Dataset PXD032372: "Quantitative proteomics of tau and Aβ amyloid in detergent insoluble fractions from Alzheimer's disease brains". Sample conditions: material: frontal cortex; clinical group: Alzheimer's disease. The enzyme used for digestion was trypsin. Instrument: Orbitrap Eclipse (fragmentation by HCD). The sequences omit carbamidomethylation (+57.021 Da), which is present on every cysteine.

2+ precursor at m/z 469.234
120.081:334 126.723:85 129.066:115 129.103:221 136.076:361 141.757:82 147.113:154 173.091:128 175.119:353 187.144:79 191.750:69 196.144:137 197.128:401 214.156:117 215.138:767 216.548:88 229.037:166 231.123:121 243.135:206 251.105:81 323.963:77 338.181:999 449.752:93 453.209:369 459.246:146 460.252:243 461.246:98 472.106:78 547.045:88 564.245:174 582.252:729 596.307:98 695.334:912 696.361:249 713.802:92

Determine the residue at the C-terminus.
Arginine, R.

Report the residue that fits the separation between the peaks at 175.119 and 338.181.
Peak-to-peak difference 163.062; matches tyrosine (Y), residue mass 163.063.

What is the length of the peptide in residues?
7 amino acid residues.

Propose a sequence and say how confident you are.
ELLEDYR (95%)

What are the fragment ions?
136.076 [immonium Y], 175.119 [y1], 215.138 [a2], 243.135 [b2], 338.181 [y2], 453.209 [y3], 564.245 [y4-18], 582.252 [y4], 695.334 [y5]

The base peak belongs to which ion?
Ion y2 is the peak at m/z 338.181: the last 2 residues (YR), charge 1+.

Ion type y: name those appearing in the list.
y1, y2, y3, y4 and y5.